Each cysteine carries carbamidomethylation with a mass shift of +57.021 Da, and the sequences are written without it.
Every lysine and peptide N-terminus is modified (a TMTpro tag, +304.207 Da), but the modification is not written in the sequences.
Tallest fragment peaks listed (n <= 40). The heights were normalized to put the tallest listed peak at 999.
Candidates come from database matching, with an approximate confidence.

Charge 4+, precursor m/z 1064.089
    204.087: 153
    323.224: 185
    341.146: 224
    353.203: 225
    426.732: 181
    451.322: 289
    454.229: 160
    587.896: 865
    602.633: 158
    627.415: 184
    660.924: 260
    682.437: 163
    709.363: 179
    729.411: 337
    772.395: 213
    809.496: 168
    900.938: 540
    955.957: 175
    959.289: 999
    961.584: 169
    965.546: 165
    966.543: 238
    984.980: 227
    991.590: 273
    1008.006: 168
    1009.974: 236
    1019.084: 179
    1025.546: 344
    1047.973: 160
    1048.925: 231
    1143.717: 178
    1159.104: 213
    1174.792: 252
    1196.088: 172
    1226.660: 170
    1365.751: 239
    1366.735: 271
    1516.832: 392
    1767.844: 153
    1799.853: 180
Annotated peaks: {"y1+": 451.322, "y5++": 587.896, "y12++": 961.584, "y16++": 1143.717, "y5+": 1174.792, "b9+": 1799.853}
Proposed sequence: KCCVECPPCPAPPVAGPSVFLFPPKPK, about even
Measured neutral mass: 4252.327 Da

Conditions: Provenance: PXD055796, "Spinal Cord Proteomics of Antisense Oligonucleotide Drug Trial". Taxon: Homo sapiens. Sample details: run type: fraction series; material: spinal cord tissue; extract: high-pH reversed-phase peptide fraction; fraction: 54. Proteolysis was carried out with trypsin. Spectra were recorded on Orbitrap Astral using HCD fragmentation.